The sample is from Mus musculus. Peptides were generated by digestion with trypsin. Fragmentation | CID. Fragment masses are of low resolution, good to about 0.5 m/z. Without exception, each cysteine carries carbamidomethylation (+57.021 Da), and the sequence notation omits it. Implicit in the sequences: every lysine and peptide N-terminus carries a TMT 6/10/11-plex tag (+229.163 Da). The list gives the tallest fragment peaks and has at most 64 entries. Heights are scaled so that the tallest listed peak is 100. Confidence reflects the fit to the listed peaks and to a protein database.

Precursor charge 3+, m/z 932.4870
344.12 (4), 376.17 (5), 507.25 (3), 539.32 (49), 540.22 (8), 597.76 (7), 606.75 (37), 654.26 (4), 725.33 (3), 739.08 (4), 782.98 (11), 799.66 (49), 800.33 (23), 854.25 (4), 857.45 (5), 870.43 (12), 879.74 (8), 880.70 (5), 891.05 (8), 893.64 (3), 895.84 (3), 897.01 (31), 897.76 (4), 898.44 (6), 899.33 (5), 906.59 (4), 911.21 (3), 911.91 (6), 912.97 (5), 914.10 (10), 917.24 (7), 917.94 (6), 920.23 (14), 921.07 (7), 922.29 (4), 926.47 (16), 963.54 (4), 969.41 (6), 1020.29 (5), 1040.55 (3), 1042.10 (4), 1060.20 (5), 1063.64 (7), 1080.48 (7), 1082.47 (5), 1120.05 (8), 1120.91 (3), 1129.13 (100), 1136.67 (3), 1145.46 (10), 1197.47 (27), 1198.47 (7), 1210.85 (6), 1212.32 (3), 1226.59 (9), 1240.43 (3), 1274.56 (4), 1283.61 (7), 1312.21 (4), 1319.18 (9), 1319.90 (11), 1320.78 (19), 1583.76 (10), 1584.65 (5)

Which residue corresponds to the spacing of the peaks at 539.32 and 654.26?
The gap comes to 114.94. The residue that fits is aspartate (D), residue mass 115.03.

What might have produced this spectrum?
NYYSLVLDSALDRETTADYK (near certain)

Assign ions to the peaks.
344.12 is b1+, 376.17 is y1+, 507.25 is b2+, 539.32 is y2+, 540.22 is y2+ iso1, 606.75 is y8++, 654.26 is y3+, 725.33 is y4+, 799.66 is y12++, 857.45 is y13++, 870.43 is b5+ or b13++, 914.10 is y14++, 963.54 is y15++, 969.41 is b6+, 1020.29 is y16++, 1063.64 is y17++, 1082.47 is b7+, 1129.13 is b18++, 1145.46 is y18++, 1197.47 is b8+, 1198.47 is b8+ iso1, 1210.85 is b19++, 1226.59 is y19++, 1583.76 is b12+, 1584.65 is b12+ iso1

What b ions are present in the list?
b1, b2, b6, b7, b8, b12, b18 and b19.

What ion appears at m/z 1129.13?
For m/z 1129.13, the assignment is b18++: the first 18 residues (NYYSLVLDSALDRETTAD), charge 2+.

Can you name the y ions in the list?
y1, y2, y3, y4, y8, y12, y13, y14, y15, y16, y17, y18 and y19.